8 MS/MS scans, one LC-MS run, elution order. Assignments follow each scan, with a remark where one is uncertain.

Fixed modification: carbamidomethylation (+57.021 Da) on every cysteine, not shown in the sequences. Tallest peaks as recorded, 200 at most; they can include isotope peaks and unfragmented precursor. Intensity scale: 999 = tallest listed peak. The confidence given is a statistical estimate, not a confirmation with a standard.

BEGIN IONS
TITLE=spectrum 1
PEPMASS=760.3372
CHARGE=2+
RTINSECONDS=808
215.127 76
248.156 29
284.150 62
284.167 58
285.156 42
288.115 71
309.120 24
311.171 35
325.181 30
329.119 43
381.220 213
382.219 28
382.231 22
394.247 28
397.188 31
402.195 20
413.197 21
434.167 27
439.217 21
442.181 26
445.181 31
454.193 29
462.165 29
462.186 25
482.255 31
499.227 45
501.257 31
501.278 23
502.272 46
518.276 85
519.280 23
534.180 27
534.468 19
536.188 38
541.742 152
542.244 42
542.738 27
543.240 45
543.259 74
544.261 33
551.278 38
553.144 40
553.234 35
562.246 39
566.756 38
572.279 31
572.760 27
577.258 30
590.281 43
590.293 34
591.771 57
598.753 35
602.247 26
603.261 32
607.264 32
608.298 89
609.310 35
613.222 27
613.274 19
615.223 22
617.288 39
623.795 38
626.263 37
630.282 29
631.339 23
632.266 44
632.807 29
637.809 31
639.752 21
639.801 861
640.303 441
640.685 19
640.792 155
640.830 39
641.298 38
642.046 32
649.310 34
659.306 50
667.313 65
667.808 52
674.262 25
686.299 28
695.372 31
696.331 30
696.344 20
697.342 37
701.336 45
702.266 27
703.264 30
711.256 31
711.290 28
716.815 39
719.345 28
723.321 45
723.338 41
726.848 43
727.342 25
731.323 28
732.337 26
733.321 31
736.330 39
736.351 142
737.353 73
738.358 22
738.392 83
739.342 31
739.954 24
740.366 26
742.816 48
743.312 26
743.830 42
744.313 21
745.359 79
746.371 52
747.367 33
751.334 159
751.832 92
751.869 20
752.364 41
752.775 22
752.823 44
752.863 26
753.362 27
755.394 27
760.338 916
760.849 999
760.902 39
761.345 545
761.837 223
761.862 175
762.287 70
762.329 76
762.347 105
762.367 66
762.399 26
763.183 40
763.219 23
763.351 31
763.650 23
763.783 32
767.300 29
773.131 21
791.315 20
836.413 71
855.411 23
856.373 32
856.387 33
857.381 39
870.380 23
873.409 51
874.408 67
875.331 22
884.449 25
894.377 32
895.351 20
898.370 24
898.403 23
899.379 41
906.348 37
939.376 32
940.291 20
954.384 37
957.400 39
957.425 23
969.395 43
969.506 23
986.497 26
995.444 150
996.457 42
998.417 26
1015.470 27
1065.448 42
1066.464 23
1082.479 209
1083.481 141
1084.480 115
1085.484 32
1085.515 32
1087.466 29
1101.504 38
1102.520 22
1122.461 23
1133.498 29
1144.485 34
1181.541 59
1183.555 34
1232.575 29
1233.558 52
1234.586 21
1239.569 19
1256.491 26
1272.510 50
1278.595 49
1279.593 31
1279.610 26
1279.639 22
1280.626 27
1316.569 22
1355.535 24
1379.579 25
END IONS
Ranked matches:
1) GETMDLQHGS(-h2o)SFTK, probability 0.35
Peaks accounted for:
248.16 y(2)
482.26 y(4)
551.28 y(5)
608.30 y(6)
745.36 y(7)
873.41 y(8)
986.50 y(9)
1101.50 y(10)
1232.58 y(11)
667.31 y(12)(2+)
288.12 b(3)
534.18 b(5)
969.40 b(9)
1272.51 b(12)
590.29 y(6)-18
855.41 y(8)-18
856.39 y(8)-17
1316.57 y(12)-17
723.32 y(13)-17(2+)
894.38 b(8)-18
895.35 b(8)-17
1355.54 b(13)-18
751.33 precursor-18(2+)
760.34 precursor(2+)
751.83 precursor-18(2+) M+1

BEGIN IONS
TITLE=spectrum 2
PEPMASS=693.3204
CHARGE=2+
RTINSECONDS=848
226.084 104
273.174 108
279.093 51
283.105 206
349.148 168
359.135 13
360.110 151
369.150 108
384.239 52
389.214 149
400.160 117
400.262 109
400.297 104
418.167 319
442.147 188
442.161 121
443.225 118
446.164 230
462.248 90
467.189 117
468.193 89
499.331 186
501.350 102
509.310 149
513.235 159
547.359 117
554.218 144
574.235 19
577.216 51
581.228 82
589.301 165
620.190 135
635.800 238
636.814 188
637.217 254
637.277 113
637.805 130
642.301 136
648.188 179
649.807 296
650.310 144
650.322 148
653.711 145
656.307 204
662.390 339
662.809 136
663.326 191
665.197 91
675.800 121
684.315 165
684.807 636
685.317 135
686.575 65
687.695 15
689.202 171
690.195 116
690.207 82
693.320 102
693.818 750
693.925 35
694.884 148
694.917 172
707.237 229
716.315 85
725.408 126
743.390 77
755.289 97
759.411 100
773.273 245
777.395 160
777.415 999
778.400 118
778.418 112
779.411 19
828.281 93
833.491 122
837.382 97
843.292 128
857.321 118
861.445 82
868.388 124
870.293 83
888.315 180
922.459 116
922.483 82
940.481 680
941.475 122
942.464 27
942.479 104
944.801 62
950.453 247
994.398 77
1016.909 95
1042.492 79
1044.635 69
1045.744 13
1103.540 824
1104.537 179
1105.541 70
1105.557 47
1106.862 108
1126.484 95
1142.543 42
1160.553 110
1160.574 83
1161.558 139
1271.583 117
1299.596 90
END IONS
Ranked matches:
1) N(-nh3)QGYYDYVKPR, probability 0.50
2) NQ(-nh3)GYYDYVKPR, probability 0.25
These differ only in where the modification sits.
Peaks accounted for (best match):
400.26 y(3)
499.33 y(4)
662.39 y(5)
777.42 y(6)
389.21 y(6)(2+)
940.48 y(7)
1103.54 y(8)
1160.57 y(9)
226.08 b(2)
283.11 b(3)
446.16 b(4)
759.41 y(6)-18
922.48 y(7)-18
1142.54 y(9)-18
1271.58 y(10)-17
635.80 y(10)-18(2+)
707.24 b(6)-17
870.29 b(7)-17
418.17 a(4)
684.32 precursor-18(2+)
684.81 precursor-17(2+)
693.32 precursor(2+)
349.15 int(QGY)
442.16 int(YYD)
778.42 y(6) M+1
1104.54 y(8) M+1
1105.54 y(8) M+2

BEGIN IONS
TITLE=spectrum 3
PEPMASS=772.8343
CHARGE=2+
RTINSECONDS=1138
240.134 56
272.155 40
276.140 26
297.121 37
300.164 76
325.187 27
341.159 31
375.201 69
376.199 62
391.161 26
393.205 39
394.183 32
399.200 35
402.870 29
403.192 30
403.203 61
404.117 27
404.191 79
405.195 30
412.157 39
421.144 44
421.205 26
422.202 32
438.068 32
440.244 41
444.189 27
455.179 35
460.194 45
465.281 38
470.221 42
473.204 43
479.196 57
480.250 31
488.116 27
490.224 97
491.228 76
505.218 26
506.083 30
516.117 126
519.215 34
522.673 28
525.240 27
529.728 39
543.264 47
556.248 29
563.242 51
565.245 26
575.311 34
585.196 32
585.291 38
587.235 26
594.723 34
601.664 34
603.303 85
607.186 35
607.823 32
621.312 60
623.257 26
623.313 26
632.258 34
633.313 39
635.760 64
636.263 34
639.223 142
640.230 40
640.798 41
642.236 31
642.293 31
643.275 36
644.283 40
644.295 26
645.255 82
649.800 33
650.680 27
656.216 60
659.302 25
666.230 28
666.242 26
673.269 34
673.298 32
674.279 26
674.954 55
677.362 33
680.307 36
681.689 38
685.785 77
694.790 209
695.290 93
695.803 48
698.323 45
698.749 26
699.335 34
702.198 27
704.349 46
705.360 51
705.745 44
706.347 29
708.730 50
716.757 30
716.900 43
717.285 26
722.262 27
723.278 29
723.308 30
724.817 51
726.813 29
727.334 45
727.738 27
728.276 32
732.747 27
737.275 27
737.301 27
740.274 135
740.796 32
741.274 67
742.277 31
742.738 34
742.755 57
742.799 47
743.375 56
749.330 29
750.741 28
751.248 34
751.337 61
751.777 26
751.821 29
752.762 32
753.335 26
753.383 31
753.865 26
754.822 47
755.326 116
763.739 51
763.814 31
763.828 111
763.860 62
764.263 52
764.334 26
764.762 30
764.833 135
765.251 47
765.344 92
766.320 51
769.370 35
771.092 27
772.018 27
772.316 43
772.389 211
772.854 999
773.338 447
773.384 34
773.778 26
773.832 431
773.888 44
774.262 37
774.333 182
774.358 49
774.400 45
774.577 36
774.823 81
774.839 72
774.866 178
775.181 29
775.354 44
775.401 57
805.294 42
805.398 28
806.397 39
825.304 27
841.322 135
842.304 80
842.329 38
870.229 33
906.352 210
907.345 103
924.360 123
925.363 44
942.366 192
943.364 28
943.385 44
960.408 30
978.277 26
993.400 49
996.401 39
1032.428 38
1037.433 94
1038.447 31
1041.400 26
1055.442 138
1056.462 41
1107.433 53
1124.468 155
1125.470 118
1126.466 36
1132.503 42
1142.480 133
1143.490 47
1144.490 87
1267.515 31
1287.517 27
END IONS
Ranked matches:
1) GVT(-h2o)YSLTTTCCSGR, probability 0.40
2) GVTYS(-h2o)LTTTCCSGR, probability 0.25
3) GVTYSLT(-h2o)TTCCSGR, probability 0.20
These differ only in where the modification sits.
Peaks accounted for (best match):
479.20 y(4)
639.22 y(5)
740.27 y(6)
841.32 y(7)
942.37 y(8)
1055.44 y(9)
1142.48 y(10)
694.79 y(12)(2+)
240.13 b(3)
403.19 b(4)
490.22 b(5)
603.30 b(6)
704.35 b(7)
805.40 b(8)
722.26 y(6)-18
412.16 y(7)-18(2+)
924.36 y(8)-18
1037.43 y(9)-18
519.22 y(9)-18(2+)
1124.47 y(10)-18
563.24 y(10)-17(2+)
1287.52 y(11)-18
644.28 y(11)-18(2+)
685.79 y(12)-18(2+)
585.29 b(6)-18
375.20 a(4)
575.31 a(6)
763.83 precursor-18(2+)
640.23 y(5) M+1
695.29 y(12)(2+) M+1
741.27 y(6) M+1
742.28 y(6) M+2
764.33 precursor-18(2+) M+1
842.33 y(7) M+1
925.36 y(8)-18 M+1
943.36 y(8) M+1
1125.47 y(10)-18 M+1
1126.47 y(10)-18 M+2
1143.49 y(10) M+1

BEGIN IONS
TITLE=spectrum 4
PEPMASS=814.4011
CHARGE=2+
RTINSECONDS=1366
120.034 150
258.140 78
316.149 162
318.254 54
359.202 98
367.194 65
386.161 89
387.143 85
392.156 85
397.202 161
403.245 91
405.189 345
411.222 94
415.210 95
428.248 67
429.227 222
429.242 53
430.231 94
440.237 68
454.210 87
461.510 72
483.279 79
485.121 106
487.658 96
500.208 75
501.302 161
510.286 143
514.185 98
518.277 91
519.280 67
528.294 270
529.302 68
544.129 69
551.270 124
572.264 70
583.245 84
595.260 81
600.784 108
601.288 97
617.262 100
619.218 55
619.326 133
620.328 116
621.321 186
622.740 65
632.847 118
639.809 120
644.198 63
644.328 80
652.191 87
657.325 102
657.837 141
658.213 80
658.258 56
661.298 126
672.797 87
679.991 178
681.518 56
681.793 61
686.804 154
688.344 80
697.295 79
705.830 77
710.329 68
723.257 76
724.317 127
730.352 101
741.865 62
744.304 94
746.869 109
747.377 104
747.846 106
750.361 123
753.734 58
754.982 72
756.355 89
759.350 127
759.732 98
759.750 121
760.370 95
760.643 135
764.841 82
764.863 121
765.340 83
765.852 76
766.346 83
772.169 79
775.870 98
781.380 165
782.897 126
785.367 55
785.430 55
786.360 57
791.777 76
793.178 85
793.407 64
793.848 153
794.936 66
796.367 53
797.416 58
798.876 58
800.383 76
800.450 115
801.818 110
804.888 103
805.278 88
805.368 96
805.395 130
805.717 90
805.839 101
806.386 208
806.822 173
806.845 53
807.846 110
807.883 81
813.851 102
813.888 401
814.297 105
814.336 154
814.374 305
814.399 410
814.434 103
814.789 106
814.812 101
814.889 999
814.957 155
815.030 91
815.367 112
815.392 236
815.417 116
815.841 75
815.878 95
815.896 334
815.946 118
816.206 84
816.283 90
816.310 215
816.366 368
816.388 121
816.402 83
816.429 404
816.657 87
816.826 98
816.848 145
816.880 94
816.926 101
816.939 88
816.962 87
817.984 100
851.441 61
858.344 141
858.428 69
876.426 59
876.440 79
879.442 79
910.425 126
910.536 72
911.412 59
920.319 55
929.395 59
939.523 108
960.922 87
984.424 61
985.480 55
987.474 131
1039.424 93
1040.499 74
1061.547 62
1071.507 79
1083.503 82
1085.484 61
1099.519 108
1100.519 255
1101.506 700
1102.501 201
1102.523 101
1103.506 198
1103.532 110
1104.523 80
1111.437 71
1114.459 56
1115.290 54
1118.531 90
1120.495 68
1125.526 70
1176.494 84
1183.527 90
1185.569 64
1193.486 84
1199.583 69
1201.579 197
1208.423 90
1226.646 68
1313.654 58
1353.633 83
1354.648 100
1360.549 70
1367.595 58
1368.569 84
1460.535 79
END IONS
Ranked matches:
1) VTDLVNQQQ(-nh3)TLEEK, probability 0.20
2) VTDLVN(-nh3)QQQTLEEK, probability 0.10
3) VTDLVNQ(-nh3)QQTLEEK, probability 0.05
4) VTDLVNQQ(-nh3)QTLEEK, probability 0.05
These differ only in where the modification sits.
Peaks accounted for (best match):
405.19 y(3)
518.28 y(4)
619.33 y(5)
730.35 y(6)
858.43 y(7)
1100.52 y(9)
1199.58 y(10)
764.86 y(13)(2+)
316.15 b(3)
429.23 b(4)
528.29 b(5)
258.14 y(2)-18
1083.50 y(9)-17
705.83 y(12)-17(2+)
756.36 y(13)-17(2+)
411.22 b(4)-18
510.29 b(5)-18
805.40 precursor-18(2+)
814.40 precursor(2+)
430.23 b(4) M+1

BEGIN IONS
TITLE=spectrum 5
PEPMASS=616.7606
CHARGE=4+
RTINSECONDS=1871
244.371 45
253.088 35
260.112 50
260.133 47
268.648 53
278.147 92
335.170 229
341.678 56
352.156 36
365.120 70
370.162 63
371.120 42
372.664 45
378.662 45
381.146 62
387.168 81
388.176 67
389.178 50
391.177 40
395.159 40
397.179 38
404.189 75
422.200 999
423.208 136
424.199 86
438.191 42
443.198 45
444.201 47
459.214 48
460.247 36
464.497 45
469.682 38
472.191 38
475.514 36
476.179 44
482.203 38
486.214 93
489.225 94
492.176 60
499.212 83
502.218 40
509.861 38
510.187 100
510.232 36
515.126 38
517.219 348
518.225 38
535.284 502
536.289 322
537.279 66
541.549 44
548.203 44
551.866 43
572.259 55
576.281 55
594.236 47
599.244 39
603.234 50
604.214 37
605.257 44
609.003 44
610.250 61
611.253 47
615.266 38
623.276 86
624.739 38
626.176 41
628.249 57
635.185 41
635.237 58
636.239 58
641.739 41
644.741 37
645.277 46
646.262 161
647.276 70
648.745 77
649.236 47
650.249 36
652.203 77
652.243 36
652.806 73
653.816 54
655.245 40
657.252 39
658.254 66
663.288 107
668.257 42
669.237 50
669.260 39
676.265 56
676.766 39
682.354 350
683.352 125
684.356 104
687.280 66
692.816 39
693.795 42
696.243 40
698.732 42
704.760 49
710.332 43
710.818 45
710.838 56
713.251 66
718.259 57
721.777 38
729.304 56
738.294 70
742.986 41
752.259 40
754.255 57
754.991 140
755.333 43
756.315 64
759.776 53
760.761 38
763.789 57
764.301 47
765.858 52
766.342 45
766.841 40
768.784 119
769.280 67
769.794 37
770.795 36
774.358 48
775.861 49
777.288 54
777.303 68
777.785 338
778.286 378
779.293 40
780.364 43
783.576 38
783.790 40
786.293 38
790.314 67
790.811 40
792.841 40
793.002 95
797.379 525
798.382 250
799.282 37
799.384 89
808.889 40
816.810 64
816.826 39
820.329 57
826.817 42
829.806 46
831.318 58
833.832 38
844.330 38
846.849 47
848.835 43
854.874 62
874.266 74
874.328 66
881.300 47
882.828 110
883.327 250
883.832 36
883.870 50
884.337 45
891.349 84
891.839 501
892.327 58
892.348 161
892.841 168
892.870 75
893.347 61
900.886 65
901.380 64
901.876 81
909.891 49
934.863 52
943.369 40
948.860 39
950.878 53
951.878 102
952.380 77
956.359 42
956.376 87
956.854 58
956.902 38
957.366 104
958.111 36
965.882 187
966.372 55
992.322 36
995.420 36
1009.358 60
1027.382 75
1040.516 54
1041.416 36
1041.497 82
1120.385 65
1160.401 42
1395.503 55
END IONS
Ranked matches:
1) SDKGEEQ(-nh3)CQDHQELDFISGMK, probability 0.50
2) SDKGEEQCQ(-nh3)DHQELDFISGMK, probability 0.25
These differ only in where the modification sits.
Peaks accounted for (best match):
278.15 y(2)
335.17 y(3)
422.20 y(4)
535.28 y(5)
682.35 y(6)
341.68 y(6)(2+)
797.38 y(7)
652.81 y(11)(2+)
710.33 y(12)(2+)
774.36 y(13)(2+)
909.89 y(15)(2+)
793.00 y(20)(3+)
517.22 b(5)
646.26 b(6)
1160.40 b(10)
649.24 b(11)(2+)
777.79 b(13)(2+)
891.84 b(15)(2+)
404.19 y(4)-18
780.36 y(7)-17
900.89 y(15)-18(2+)
965.88 y(16)-17(2+)
370.16 b(4)-18
499.21 b(5)-18
628.25 b(6)-18
1027.38 b(9)-18
704.76 b(12)-17(2+)
768.78 b(13)-18(2+)
882.83 b(15)-18(2+)
883.33 b(15)-17(2+)
956.38 b(16)-18(2+)
956.85 b(16)-17(2+)
489.23 a(5)
381.15 int(QDH)
486.21 int(QELD)
510.19 int(DHQE)
423.21 y(4) M+1
518.23 b(5) M+1
536.29 y(5) M+1
683.35 y(6) M+1
684.36 y(6) M+2
710.84 y(12)(2+) M+1
769.28 b(13)-18(2+) M+1
778.29 b(13)(2+) M+1
798.38 y(7) M+1
799.38 y(7) M+2
883.83 b(15)-17(2+) M+1
884.34 b(15)-17(2+) M+2
892.35 b(15)(2+) M+1

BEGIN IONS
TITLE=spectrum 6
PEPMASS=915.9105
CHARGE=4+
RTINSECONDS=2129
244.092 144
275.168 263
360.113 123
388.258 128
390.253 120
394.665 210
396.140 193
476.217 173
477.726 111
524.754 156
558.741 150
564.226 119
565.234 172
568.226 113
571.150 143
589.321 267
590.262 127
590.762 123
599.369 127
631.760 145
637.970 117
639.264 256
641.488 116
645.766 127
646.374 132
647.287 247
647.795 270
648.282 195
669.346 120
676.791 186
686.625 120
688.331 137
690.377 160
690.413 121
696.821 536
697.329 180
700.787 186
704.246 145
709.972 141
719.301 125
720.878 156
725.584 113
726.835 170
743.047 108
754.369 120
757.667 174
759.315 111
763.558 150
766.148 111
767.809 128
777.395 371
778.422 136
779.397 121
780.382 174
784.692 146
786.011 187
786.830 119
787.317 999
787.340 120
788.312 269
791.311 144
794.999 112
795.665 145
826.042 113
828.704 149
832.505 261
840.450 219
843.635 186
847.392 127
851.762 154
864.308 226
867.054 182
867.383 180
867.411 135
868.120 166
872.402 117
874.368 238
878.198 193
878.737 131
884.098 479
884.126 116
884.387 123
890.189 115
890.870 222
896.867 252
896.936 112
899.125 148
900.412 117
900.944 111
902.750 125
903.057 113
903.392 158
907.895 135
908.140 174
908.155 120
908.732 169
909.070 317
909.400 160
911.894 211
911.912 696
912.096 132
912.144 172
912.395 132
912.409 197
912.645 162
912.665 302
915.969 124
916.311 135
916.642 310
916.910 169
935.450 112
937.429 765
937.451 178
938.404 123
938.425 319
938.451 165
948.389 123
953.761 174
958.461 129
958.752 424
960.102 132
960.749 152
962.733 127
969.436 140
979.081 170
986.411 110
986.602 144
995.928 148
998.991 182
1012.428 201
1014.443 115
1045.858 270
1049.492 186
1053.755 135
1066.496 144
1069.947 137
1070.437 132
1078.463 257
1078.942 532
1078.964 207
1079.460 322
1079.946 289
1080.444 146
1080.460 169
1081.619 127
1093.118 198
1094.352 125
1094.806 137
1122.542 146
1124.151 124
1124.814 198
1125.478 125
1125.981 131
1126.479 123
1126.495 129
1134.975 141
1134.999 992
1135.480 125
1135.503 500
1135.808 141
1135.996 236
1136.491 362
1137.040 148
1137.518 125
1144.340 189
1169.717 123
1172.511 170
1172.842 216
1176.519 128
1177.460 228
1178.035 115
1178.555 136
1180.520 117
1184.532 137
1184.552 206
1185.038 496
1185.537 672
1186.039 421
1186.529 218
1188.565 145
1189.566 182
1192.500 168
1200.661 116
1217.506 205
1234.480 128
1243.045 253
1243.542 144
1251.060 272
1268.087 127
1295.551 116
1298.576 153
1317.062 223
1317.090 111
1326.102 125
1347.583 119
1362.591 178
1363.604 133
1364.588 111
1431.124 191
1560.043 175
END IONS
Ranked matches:
1) CIHSSAMPQN(deam)YQDSLGHEVIVNNQCSTNSLQK, probability 0.50
2) CIHSSAMPQNYQ(deam)DSLGHEVIVNNQCSTNSLQK, probability 0.25
These differ only in where the modification sits.
Peaks accounted for (best match):
275.17 y(2)
388.26 y(3)
589.32 y(5)
690.38 y(6)
777.40 y(7)
937.45 y(8)
590.26 y(10)(2+)
647.29 y(11)(2+)
696.82 y(12)(2+)
867.41 y(15)(2+)
787.32 b(7)
1012.43 b(9)
564.23 b(10)(2+)
645.77 b(11)(2+)
1078.46 b(19)(2+)
719.30 b(19)(3+)
1135.00 b(20)(2+)
1184.53 b(21)(2+)
1298.58 b(23)(2+)
1362.59 b(24)(2+)
908.73 b(24)(3+)
700.79 b(12)-18(2+)
1069.95 b(19)-17(2+)
590.76 y(10)(2+) M+1
647.80 y(11)(2+) M+1
697.33 y(12)(2+) M+1
909.07 b(24)(3+) M+1
909.40 b(24)(3+) M+2
938.45 y(8) M+1
1078.96 b(19)(2+) M+1
1079.46 b(19)(2+) M+2
1135.50 b(20)(2+) M+1
1136.00 b(20)(2+) M+2
1136.49 b(20)(2+) M+3

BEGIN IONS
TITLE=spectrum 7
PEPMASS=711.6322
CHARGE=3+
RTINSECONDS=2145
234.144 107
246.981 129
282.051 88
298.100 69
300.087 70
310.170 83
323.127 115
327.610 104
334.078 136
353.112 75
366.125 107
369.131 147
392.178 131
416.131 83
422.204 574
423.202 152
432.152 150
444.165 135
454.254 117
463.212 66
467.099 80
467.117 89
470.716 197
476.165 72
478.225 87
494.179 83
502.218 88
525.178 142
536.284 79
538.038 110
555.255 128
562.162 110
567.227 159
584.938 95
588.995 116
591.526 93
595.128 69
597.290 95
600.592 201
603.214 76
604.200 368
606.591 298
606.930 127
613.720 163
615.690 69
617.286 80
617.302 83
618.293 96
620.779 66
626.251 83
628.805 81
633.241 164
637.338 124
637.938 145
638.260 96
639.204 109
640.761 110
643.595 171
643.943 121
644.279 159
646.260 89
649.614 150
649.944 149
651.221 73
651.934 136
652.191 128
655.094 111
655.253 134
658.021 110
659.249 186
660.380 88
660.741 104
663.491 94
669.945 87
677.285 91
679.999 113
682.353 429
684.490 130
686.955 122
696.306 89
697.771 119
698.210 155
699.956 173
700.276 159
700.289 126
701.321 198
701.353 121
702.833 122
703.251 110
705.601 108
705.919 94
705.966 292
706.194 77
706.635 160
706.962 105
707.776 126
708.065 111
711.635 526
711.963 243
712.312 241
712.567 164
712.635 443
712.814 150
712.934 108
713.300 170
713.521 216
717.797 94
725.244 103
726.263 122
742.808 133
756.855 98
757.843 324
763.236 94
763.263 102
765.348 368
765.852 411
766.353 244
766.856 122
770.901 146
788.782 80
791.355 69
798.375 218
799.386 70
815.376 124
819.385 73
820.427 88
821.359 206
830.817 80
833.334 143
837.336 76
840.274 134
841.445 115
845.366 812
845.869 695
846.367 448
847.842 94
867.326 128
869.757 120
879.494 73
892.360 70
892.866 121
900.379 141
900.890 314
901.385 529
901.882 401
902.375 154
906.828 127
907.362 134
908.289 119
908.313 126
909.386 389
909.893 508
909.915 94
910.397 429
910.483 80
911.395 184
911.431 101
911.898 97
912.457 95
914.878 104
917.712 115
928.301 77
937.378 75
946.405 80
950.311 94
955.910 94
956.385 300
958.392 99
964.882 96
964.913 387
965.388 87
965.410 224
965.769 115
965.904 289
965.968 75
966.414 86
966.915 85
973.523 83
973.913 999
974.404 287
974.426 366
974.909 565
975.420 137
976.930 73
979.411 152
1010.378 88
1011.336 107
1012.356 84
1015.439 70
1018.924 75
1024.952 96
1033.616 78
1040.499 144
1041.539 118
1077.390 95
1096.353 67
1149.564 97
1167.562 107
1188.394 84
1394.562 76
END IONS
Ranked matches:
1) GEEQCQD(-h2o)HQELDFISGMK, probability 0.35
Peaks accounted for:
422.20 y(4)
682.35 y(6)
1167.56 y(10)
701.32 y(12)(2+)
765.35 y(13)(2+)
845.37 y(14)(2+)
909.39 y(15)(2+)
973.91 y(16)(2+)
649.61 y(16)(3+)
444.17 b(4)
604.20 b(5)
726.26 b(12)(2+)
1149.56 y(10)-18
900.38 y(15)-18(2+)
900.89 y(15)-17(2+)
964.91 y(16)-18(2+)
298.10 b(3)-18
603.21 b(10)-18(2+)
847.84 b(14)-17(2+)
705.97 precursor-17(3+)
711.64 precursor(3+)
463.21 int(DFIS)
649.94 y(16)(3+) M+1
765.85 y(13)(2+) M+1
766.35 y(13)(2+) M+2
766.86 y(13)(2+) M+3
845.87 y(14)(2+) M+1
846.37 y(14)(2+) M+2
901.39 y(15)-17(2+) M+1
901.88 y(15)-17(2+) M+2
909.89 y(15)(2+) M+1
910.40 y(15)(2+) M+2
965.41 y(16)-18(2+) M+1
965.90 y(16)-18(2+) M+2
966.41 y(16)-18(2+) M+3

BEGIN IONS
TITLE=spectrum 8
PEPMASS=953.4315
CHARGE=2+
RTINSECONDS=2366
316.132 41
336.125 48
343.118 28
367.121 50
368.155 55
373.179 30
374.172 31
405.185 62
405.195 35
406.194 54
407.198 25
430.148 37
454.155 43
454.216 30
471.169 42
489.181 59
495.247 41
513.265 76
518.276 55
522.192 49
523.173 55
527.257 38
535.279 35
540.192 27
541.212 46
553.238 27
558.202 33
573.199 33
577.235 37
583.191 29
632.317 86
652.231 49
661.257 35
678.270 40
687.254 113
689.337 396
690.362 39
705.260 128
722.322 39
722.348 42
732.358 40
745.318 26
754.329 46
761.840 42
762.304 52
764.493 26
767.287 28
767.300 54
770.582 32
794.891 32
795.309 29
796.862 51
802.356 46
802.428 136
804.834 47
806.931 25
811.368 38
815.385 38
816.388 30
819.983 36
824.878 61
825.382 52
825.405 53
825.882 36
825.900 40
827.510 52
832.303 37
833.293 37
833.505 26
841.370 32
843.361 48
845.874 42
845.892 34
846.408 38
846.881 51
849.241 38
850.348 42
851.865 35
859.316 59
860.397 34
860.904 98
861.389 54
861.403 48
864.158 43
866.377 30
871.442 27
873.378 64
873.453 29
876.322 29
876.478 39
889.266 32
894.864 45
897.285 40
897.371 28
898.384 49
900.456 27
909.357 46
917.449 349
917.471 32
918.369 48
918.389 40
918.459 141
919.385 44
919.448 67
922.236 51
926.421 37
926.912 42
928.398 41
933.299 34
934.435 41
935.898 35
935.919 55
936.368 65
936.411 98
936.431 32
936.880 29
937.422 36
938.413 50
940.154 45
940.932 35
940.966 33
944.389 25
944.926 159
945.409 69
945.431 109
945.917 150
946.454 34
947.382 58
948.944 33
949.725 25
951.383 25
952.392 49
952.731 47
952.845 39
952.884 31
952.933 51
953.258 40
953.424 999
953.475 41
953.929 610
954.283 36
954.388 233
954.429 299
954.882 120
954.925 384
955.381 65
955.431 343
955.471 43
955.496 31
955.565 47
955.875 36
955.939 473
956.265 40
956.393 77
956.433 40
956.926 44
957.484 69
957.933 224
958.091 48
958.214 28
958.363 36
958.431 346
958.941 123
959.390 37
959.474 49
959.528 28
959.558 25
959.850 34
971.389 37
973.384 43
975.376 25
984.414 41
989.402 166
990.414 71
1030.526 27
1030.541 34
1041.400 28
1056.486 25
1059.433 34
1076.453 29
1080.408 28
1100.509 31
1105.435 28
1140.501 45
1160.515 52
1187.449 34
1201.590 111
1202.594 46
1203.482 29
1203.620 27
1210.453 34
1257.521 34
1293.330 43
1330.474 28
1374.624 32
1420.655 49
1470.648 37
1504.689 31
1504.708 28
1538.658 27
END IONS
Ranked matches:
1) DAAGSSSEGNLN(deam)LGNLEEK, probability 0.90
Monoisotopic mass: 1904.8599 Da
Order not shown by the fragments: D1-A2, G4-S5, S6-E8, G9-N10, E17-K19
Peaks accounted for:
405.20 y(3)
518.28 y(4)
632.32 y(5)
689.34 y(6)
802.43 y(7)
917.45 y(8)
1030.53 y(9)
1201.59 y(11)
1504.69 y(14)
824.88 y(16)(2+)
860.40 y(17)(2+)
705.26 b(8)
876.32 b(10)
989.40 b(11)
687.25 b(8)-18
971.39 b(11)-18
953.42 precursor(2+)
825.38 y(16)(2+) M+1
825.88 y(16)(2+) M+2
953.93 precursor(2+) M+1
954.43 precursor(2+) M+2
954.93 precursor(2+) M+3
990.41 b(11) M+1
1202.59 y(11) M+1

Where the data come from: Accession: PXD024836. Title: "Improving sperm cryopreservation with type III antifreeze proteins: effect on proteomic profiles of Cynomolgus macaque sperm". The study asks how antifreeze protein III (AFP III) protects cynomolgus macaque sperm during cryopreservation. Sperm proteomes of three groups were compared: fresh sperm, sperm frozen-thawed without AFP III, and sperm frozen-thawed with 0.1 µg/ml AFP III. Protease: trypsin. Spectra were acquired on timsTOF Pro.